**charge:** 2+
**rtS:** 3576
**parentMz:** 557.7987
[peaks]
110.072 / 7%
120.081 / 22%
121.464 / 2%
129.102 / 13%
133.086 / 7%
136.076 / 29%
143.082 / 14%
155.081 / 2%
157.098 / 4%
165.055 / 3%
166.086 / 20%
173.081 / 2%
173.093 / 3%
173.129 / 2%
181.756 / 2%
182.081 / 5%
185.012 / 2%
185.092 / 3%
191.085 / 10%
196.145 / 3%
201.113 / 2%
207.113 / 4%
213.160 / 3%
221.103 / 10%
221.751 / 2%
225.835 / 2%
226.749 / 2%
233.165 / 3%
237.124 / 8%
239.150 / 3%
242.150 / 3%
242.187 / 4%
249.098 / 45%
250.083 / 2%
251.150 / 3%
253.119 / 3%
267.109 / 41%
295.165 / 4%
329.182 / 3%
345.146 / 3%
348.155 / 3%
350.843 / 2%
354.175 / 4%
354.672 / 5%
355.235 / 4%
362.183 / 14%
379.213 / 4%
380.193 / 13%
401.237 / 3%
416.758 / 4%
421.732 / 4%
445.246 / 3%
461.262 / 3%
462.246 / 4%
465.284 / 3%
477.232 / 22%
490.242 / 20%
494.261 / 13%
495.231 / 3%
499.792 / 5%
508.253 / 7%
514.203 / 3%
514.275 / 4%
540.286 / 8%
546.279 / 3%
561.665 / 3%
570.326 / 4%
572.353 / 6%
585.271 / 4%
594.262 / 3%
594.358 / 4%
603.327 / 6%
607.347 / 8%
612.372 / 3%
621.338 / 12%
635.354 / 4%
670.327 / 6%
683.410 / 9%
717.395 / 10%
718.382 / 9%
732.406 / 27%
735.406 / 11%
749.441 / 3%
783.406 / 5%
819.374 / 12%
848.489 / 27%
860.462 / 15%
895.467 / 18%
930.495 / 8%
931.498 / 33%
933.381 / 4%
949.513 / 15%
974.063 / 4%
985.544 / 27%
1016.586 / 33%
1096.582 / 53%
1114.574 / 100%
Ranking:
  EHLQIKEAF [secure, 99%]
PTMs: none | Chemical formula: C51H79N13O15 | Calculated mass: 1113.5819 Da | Mass error: +0.9 ppm | Intensity explained: 48% | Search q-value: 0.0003 | Source protein: Uveal autoantigen with coiled-coil domains and ankyrin repeats (UACA, Q9BZF9) | Location: 1168-1176 | Neutral mass: 1113.583 Da | Order not shown by the fragments: none
Marked peaks: immonium H at 110.072 | immonium F at 120.081 | y1 at 166.086 | y2 at 237.124 | int. LQ at 242.150 | int. IK at 242.187 | b2-H2O at 249.098 | int. HL at 251.150 | b2 at 267.109 | int. KEA at 329.182 | y3-H2O at 348.155 | int. LQI at 355.235 | b3-H2O at 362.183 | int. HLQ at 379.213 | b3 at 380.193 | y4-NH3 at 477.232 | b4-H2O at 490.242 | y4 at 494.261 | b4 at 508.253 | b5-H2O at 603.327 | y5 at 607.347 | b5 at 621.338 | y6-H2O at 717.395 | y6-NH3 at 718.382 | b6-NH3 at 732.406 | y6 at 735.406 | b6 at 749.441 | y7 at 848.489 | b7-H2O at 860.462 | b8-H2O at 931.498 | b8 at 949.513 | y8 at 985.544

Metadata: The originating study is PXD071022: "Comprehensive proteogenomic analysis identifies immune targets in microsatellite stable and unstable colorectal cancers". The sample under study is from Homo sapiens. The sample: material: primary tumor tissue (colon); clinical group: colorectal adenocarcinoma; extract: HLA class I peptides (W6/32 immunoprecipitation). Prep note: protease digestion skipped. The data come from Orbitrap Ascend.